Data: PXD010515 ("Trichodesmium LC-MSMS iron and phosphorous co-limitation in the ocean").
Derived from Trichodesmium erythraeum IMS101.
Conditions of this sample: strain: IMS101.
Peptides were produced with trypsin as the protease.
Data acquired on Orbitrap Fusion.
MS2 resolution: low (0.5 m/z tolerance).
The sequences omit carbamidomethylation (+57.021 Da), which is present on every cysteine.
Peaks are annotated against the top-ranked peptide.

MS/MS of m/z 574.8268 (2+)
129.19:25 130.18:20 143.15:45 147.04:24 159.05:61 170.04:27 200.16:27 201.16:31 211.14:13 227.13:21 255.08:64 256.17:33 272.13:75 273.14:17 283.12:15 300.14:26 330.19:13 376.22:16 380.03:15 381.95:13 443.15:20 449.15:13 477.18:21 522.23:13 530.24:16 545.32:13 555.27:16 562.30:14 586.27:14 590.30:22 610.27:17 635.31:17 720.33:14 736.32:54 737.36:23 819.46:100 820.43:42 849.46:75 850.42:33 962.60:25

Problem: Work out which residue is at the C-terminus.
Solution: K, lysine.

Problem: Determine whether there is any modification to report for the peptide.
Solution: No.

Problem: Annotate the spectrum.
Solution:
147.04 → y1 +K
635.31 → y5
736.32 → y6 +T
849.46 → y7 +I
962.60 → y8 +L
300.14 → b2 +WL
283.12 → b2-NH3
610.27 → b5-H2O
272.13 → a2
737.36 → y6 iso1
850.42 → y7 iso1

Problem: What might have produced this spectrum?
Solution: WLITNNFIK - secure

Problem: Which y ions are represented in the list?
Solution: y1, y5, y6, y7 and y8.